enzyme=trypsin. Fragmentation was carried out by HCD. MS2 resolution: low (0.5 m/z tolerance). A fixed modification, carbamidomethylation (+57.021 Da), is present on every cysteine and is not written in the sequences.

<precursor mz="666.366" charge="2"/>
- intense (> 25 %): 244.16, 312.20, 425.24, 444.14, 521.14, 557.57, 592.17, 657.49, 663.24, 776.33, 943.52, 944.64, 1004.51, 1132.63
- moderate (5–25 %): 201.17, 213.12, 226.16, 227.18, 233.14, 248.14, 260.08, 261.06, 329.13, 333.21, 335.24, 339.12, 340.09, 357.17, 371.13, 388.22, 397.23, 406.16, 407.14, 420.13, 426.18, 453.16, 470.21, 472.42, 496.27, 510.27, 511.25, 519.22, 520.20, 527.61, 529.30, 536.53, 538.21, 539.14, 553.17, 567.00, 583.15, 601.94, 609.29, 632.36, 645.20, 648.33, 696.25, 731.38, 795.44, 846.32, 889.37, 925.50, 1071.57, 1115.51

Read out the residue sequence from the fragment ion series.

Precursor neutral mass is 1330.717 Da (m/z 666.366, charge state 2+).

The y ladder begins at 19.018 (water plus a proton) and is read from the C-terminus:
y2 248.14: +229.12 = possibly D + N, or K/Q + T
y3 335.24: +87.10 = S
y4 406.16: +70.92 = A
y5 519.22: +113.06 = L/I
y6 632.36: +113.14 = L/I
y7 731.38: +99.02 = V
y8 846.32: +114.94 = D
y9 943.52: +97.20 = P
y10 1071.57: +128.05 = K/Q
Taking the last y ion from MH+ leaves 260.15 = possibly E + M, or F + L/I, or L/I + M(+15.99), or P + Y

That gives <gap 260.15>(K/Q)PDVLLAS<gap 229.12>; these steps do not settle the rest. Each L may be isoleucine.

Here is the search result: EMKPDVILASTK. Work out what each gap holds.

The gap of 260.15 is EM, calculated 260.083.
The gap of 229.12 is TK, calculated 229.143.
The whole peptide comes to 1330.717 Da, against 1330.717 measured.

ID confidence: near certain
Peaks accounted for: y(2) +TK (248.14) | y(3) +S (335.24) | y(4) +A (406.16) | y(5) +L (519.22) | y(6) +I (632.36) | y(7) +V (731.38) | y(8) +D (846.32) | y(9) +P (943.52) | y(9)²⁺ (472.42) | y(10) +K (1071.57) | y(10)²⁺ (536.53) | y(11)²⁺ +M (601.94) | y(4)-H2O (388.22) | y(9)-H2O (925.50) | b(3)-H2O (371.13) | b(5)-H2O (583.15) | b(7)-H2O (795.44) | a(2) (233.14) | p-H2O²⁺ (657.49) | y(4) 13C (407.14) | y(5) 13C (520.20) | y(9) 13C (944.64)